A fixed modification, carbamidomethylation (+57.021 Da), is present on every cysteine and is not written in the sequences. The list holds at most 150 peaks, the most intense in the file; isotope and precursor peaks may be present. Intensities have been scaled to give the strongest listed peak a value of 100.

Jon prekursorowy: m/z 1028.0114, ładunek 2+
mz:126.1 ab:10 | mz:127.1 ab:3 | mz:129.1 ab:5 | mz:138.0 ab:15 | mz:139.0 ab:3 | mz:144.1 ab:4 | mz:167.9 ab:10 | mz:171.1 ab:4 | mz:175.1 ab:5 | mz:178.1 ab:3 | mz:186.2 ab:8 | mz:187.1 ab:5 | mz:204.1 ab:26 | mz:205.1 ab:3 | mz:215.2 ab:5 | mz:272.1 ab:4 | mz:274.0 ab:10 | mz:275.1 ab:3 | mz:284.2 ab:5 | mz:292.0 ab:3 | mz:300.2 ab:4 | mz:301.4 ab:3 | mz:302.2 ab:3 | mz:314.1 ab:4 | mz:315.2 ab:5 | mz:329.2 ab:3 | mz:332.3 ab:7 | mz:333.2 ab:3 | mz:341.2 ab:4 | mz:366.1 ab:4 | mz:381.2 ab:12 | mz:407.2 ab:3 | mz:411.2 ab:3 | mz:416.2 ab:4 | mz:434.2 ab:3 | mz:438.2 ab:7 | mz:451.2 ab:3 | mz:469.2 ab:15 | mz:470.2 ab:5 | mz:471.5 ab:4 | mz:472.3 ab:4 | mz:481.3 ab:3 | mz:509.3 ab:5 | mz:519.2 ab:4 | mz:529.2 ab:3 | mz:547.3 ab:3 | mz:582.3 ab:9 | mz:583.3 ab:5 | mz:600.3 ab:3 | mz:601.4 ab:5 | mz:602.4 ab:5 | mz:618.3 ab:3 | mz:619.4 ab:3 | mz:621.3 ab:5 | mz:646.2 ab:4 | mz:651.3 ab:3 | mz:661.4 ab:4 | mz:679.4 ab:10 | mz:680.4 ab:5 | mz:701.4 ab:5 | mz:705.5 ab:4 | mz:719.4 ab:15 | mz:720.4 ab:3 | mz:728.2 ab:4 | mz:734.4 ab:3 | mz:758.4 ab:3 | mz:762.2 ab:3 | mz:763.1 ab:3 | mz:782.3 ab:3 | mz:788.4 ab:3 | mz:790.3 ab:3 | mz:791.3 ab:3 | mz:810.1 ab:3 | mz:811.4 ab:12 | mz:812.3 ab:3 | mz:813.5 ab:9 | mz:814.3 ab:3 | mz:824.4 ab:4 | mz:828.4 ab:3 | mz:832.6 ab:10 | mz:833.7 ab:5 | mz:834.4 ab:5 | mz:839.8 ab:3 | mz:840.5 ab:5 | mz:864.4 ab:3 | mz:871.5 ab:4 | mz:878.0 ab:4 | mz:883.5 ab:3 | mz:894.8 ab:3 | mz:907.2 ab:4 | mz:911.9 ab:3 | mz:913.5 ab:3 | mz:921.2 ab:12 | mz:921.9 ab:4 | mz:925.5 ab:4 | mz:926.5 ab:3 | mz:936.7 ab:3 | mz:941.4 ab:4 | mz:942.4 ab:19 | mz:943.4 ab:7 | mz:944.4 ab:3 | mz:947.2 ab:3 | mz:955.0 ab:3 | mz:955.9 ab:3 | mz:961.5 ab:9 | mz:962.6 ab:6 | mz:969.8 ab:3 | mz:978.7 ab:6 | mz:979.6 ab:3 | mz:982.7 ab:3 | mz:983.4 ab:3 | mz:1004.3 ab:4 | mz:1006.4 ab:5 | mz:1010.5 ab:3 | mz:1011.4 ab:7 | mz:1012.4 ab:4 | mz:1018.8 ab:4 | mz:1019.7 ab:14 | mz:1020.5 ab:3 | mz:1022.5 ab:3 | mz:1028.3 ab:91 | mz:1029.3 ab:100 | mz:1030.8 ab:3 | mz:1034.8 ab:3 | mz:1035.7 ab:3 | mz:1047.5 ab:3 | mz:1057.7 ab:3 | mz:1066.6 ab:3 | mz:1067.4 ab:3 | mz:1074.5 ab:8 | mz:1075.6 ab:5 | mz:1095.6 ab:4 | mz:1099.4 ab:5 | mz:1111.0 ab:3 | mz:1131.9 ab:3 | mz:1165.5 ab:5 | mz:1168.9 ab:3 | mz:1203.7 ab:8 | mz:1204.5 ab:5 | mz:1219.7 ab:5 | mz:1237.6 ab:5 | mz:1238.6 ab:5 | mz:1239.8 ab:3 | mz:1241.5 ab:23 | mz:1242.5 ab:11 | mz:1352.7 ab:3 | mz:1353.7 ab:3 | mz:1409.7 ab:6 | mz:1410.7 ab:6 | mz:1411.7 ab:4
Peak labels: 204.1 (y2) | 332.3 (y3) | 469.2 (y4) | 582.3 (y5) | 719.4 (y6) | 832.6 (y7) | 961.5 (y8) | 1074.5 (y9) | 1237.6 (y10) | 1352.7 (y11) | 1409.7 (y12) | 705.5 (y12^2) | 921.2 (y17^2) | 215.2 (b2) | 302.2 (b3) | 646.2 (b7) | 129.1 (y1-18) | 315.2 (y3-17) | 451.2 (y4-18) | 701.4 (y6-18) | 284.2 (b3-18) | 274.0 (a3) | 618.3 (a7) | 470.2 (y4 iso1) | 720.4 (y6 iso1) | 833.7 (y7 iso1) | 962.6 (y8 iso1) | 1075.6 (y9 iso1) | 1238.6 (y10 iso1) | 1353.7 (y11 iso1) | 1410.7 (y12 iso1)
Matches:
* VDSSSGLGDYLELHIHQGK, near certain
Monoisotopic mass: 2054.0069 Da
Intensity explained: 23%
Backbone bonds with an ion: 13 of 18
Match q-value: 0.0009
Observed mass: 2054.008 Da

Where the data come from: Source species: Homo sapiens. Digest: trypsin. Instrument and fragmentation method: Orbitrap Fusion Lumos, HCD. Expect fragment mass errors of up to 0.5 m/z.